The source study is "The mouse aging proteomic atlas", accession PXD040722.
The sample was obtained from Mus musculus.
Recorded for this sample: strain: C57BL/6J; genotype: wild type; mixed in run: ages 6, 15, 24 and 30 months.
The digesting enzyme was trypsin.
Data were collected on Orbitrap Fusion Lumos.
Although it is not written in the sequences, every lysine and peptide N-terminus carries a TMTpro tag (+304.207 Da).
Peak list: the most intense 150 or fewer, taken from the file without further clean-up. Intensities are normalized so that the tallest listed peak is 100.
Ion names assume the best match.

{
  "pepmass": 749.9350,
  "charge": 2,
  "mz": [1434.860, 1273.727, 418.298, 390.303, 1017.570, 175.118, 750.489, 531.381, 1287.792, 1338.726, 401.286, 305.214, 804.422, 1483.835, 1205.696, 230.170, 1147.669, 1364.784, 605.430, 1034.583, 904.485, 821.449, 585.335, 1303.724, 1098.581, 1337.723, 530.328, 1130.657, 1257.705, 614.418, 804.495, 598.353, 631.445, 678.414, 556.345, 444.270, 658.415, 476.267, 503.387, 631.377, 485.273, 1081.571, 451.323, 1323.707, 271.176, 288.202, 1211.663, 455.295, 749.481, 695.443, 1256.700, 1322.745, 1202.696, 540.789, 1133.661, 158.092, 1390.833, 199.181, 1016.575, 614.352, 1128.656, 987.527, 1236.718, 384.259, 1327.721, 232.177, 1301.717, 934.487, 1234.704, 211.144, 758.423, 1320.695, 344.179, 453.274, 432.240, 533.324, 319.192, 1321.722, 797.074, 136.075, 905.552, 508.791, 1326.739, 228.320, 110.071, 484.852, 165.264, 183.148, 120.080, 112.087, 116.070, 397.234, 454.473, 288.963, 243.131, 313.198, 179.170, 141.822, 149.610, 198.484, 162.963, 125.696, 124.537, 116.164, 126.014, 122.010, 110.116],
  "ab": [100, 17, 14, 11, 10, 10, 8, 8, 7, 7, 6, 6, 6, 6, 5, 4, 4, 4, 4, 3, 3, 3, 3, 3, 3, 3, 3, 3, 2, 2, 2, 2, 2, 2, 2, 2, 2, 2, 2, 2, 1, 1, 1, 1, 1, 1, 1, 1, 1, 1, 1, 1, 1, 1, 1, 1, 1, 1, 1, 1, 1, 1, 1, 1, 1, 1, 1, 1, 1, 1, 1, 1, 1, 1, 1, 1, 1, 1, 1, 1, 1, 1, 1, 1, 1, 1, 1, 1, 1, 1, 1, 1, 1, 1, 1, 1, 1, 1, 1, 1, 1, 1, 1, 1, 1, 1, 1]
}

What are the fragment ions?
175.12 [y1 +R]; 288.20 [y2 +I]; 401.29 [y3 +L]; 530.33 [y4 +E]; 631.38 [y5 +T]; 821.45 [y6 +W(kyn)]; 1081.57 [y8 +LM(ox)]; 418.30 [b1 +I]; 531.38 [b2 +L]; 678.41 [b3 +M(ox)]; 1098.58 [b6 +W(kyn)TE]; 1211.66 [b7 +L]; 158.09 [y1-NH3]; 271.18 [y2-NH3]; 384.26 [y3-NH3]; 614.35 [y5-NH3]; 804.42 [y6-NH3]; 904.49 [y7-CH4SO]; 1017.57 [y8-CH4SO]; 614.42 [b3-CH4SO]; 804.50 [b4-CH4SO]; 1034.58 [b6-CH4SO]; 1147.67 [b7-CH4SO]; 390.30 [a1]; 503.39 [a2]; 344.18 [internal-TEL]; 112.09 [imm R-NH3]; 305.21 [whole tag]

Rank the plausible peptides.
ILM(ox)W(kyn)TELIR (strong, 90%)